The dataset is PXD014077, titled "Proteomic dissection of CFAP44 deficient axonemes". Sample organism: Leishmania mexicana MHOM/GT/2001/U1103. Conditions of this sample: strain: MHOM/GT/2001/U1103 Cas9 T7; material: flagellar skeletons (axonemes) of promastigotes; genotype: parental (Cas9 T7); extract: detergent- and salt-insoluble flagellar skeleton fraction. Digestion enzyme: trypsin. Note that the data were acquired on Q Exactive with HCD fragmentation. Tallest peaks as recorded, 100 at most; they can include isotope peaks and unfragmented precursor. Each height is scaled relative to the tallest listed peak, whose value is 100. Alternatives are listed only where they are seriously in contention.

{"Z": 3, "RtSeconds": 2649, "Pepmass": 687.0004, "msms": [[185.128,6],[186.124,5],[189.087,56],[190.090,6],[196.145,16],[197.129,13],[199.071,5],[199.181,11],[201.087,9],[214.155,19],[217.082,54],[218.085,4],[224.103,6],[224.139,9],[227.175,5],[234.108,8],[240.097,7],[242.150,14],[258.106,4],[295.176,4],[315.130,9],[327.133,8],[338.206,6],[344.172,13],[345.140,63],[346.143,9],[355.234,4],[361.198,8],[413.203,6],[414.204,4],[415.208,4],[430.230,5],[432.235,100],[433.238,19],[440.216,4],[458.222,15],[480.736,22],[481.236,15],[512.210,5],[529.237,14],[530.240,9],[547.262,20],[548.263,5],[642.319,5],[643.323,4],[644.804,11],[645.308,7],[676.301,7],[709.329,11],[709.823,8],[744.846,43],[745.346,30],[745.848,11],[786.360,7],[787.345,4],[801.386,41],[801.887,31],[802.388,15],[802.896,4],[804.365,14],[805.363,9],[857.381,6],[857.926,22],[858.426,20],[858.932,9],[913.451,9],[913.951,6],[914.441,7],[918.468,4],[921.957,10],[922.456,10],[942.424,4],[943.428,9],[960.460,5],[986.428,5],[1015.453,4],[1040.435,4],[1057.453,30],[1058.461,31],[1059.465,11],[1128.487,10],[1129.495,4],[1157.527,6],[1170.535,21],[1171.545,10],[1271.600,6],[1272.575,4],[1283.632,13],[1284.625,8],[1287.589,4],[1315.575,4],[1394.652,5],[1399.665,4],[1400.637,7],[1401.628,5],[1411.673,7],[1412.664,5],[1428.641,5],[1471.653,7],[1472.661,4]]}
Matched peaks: 185.128 internal IA, 189.087 a2, 190.090 a2 isotope, 199.071 b2-H2O, 199.181 internal LI-CO, 201.087 internal AE, 214.155 internal QL-CO, 217.082 b2, 218.085 b2 isotope, 227.175 internal LI, 240.097 internal EQ-H2O, 242.150 internal QL, 258.106 internal EQ, 315.130 internal AEN, 327.133 b3-H2O, 344.172 y2-NH3, 345.140 b3, 346.143 b3 isotope, 355.234 internal QLI, 361.198 y2, 430.230 a4, 432.235 y3, 433.238 y3 isotope, 440.216 b4-H2O, 458.222 b4, 480.736 y7 2+, 481.236 y7 2+ isotope, 529.237 internal DRQE, 530.240 internal DRQE isotope, 547.262 y4, 548.263 y4 isotope, 644.804 y10 2+, 645.308 y10 2+ isotope, 676.301 y5, 709.329 y11 2+, 744.846 y12 2+, 745.346 y12 2+ isotope, 745.848 y12 2+ 2nd isotope, 786.360 y6-H2O, 801.386 y13 2+, 801.887 y13 2+ isotope, 802.388 y13 2+ 2nd isotope, 802.896 y13 2+ 3rd isotope, 804.365 y6, 805.363 y6 isotope, 857.926 y14 2+, 858.426 y14 2+ isotope, 858.932 y14 2+ 2nd isotope, 913.451 y15-NH3 2+, 913.951 y15-NH3 2+ isotope, 921.957 y15 2+, 922.456 y15 2+ isotope, 943.428 y7-NH3, 960.460 y7, 1058.461 y8-NH3, 1059.465 y8-NH3 isotope, 1157.527 y9-NH3, 1471.653 y12-NH3, 1472.661 y12-NH3 isotope
Suggested sequence: SEQLIAENVDRQEDAWR
Confidence in the match: near certain
Also possible: none found
Molecular formula: C86H135N27O32 | Calculated mass: 2057.9766 Da | Precursor mass error: +1.3 ppm | Backbone bonds with an ion: 12 of 16 | Observed mass: 2057.979 Da